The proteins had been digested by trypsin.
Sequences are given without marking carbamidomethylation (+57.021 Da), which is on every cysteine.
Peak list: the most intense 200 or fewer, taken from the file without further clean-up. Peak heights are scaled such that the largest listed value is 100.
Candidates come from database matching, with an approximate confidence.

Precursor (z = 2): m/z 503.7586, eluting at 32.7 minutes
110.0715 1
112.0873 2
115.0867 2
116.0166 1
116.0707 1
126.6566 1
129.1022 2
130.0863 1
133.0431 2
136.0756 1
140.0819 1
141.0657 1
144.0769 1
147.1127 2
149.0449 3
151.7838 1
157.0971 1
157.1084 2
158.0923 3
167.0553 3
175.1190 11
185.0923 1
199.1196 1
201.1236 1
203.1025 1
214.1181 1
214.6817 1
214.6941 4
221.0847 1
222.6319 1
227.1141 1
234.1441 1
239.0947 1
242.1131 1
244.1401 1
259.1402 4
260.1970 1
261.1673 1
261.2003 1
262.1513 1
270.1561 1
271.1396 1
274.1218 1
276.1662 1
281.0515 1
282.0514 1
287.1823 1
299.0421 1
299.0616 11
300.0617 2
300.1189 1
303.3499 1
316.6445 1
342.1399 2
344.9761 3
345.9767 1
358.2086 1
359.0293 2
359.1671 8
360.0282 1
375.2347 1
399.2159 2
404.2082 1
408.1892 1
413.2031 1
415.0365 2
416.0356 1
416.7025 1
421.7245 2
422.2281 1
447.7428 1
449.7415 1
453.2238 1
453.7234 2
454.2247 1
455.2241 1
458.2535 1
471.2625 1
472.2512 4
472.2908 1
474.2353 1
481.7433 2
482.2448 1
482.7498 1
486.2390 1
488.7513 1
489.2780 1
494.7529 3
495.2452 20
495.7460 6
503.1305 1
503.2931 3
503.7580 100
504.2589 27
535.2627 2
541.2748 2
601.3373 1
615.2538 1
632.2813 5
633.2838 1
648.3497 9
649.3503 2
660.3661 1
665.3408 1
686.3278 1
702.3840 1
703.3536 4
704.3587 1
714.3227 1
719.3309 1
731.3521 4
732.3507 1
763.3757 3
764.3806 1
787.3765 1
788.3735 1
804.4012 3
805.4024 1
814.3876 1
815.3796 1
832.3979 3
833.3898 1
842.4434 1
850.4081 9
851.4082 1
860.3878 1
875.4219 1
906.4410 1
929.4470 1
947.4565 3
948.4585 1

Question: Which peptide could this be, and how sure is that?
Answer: RSDICVTR (99%)

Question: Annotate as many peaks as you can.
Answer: [(175.1190, "y1 +R"), (276.1662, "y2 +T"), (375.2347, "y3 +V"), (535.2627, "y4 +C"), (648.3497, "y5 +I"), (763.3757, "y6 +D"), (850.4081, "y7 +S"), (244.1401, "b2 +RS"), (359.1671, "b3 +D"), (472.2512, "b4 +I"), (632.2813, "b5 +C"), (316.6445, "b5^2"), (731.3521, "b6 +V"), (832.3979, "b7 +T"), (416.7025, "b7^2"), (157.1084, "y1-18"), (158.0923, "y1-17"), (259.1402, "y2-17"), (358.2086, "y3-17"), (227.1141, "b2-17"), (342.1399, "b3-17"), (615.2538, "b5-17"), (714.3227, "b6-17"), (814.3876, "b7-18"), (408.1892, "b7-17^2"), (703.3536, "a6"), (804.4012, "a7"), (494.7529, "prec-18^2"), (495.2452, "prec-17^2"), (503.7580, "prec^2"), (201.1236, "int VT"), (274.1218, "int IC"), (474.2353, "int ICVT"), (112.0873, "R-17 immonium"), (133.0431, "C(cam) immonium"), (495.7460, "prec-17^2 isotope"), (504.2589, "prec^2 isotope"), (633.2838, "b5 isotope"), (649.3503, "y5 isotope"), (704.3587, "a6 isotope"), (732.3507, "b6 isotope"), (764.3806, "y6 isotope"), (805.4024, "a7 isotope"), (851.4082, "y7 isotope")]

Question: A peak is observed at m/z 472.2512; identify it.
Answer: The peak at m/z 472.2512 is b4: the first 4 residues (RSDI), charge 1+.

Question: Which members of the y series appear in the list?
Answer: y1, y2, y3, y4, y5, y6 and y7.

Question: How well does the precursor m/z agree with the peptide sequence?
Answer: m/z (calc) = 503.7586; error = +0.1 ppm.

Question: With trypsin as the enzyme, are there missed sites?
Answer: 1 altogether: after R1.